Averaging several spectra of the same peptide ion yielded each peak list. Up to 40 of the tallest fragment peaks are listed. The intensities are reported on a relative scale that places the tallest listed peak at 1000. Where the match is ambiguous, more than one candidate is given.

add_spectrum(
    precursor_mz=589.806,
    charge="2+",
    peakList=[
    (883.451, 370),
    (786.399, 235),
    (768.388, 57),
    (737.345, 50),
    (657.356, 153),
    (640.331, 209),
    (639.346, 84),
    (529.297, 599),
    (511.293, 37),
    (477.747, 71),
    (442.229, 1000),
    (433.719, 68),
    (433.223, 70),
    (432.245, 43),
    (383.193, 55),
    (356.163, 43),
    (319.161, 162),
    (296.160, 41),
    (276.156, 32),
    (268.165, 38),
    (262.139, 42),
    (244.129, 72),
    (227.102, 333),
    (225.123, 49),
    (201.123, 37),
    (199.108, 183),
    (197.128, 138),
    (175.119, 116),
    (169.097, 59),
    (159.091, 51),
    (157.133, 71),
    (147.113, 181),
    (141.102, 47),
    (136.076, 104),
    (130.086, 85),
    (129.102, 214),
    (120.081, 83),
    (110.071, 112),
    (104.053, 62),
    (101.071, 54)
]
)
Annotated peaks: 147.113 [y1], 262.139 [y2], 319.161 [y3], 432.245 [y4], 529.297 [y5], 657.356 [y6], 786.399 [y7], 883.451 [y8], 442.229 [y8++], 477.747 [y9++], 225.123 [b2], 296.160 [b3], 129.102 [y1-H2O], 130.086 [y1-NH3], 244.129 [y2-H2O], 639.346 [y6-H2O], 640.331 [y6-NH3], 768.388 [y7-H2O], 433.223 [y8-H2O++], 433.719 [y8-NH3++], 197.128 [a2], 268.165 [a3], 141.102 [AP-CO internal], 169.097 [AP internal], 199.108 [PE-CO internal], 227.102 [PE internal], 383.193 [PLGD internal], 101.071 [Q immonium]
Best hit: Q(pyro)IAPEQPLGDK
Chance of being right: 0.99
Modifications: cyclisation to pyroglutamate on Q1 | Calculated mass: 1177.5979 Da | Share of listed intensity explained: 85% | Source protein: Intermembrane phospholipid transport system binding protein MlaC (mlaC, P0ADV7) | Residues the ladder does not order: Q1-I2

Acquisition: Biological source: Escherichia coli. Peptide fragmentation: HCD.